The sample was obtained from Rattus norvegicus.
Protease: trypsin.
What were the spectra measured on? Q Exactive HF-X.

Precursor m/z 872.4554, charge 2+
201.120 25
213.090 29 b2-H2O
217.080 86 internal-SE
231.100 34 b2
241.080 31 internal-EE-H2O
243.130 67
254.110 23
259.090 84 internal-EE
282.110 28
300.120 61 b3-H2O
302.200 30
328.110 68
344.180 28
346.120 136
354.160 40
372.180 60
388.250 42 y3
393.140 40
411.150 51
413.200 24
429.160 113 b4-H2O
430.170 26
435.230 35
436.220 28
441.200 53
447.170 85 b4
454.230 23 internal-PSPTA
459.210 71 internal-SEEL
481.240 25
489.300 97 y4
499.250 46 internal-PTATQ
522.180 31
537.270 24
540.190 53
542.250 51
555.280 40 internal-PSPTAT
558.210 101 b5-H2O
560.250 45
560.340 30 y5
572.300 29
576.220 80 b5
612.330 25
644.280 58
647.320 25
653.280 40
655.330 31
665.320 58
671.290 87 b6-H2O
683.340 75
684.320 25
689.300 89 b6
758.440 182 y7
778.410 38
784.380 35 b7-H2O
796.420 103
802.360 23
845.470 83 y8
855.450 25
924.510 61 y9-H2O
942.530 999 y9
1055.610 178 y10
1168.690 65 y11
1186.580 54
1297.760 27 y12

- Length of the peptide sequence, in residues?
  Peptide length = 16 residues.

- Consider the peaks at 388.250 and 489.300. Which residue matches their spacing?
  The residue matching the gap of 101.050 is threonine (T), residue mass 101.048.

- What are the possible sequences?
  {"ETSEELLPSPTATQIK": "firm, 99%"}